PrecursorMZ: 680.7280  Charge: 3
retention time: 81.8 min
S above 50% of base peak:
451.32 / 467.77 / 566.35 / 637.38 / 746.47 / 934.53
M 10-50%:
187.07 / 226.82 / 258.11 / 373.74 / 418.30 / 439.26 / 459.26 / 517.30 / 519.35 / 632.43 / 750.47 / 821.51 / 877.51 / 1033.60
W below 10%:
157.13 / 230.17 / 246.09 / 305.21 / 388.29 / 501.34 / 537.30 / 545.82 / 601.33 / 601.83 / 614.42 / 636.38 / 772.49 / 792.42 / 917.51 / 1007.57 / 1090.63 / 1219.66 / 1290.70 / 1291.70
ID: (tmtpro)-ITLNMGVGEAIADK(tmtpro) 0.99
Calculated monoisotopic mass: 2039.1582 Da | Precursor error: +1.9 ppm | Explained intensity: 77% | Neutral mass: 2039.162 Da | Stretches of unproven order: none
Peak annotations:
187.07 → int GE
246.09 → int NM
258.11 → int GEA
305.21 → tag ion
418.30 → b1
451.32 → y1
501.34 → b2-H2O
519.35 → b2
566.35 → y2
614.42 → b3-H2O
632.43 → b3
637.38 → y3
746.47 → b4
750.47 → y4
821.51 → y5
877.51 → b5
917.51 → b6-NH3
934.53 → b6
1007.57 → y7
1033.60 → b7
1090.63 → b8
1219.66 → b9
1290.70 → b10
1291.70 → b10+i

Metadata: The digest was prepared with trypsin. The measurements were made on Orbitrap Fusion Lumos.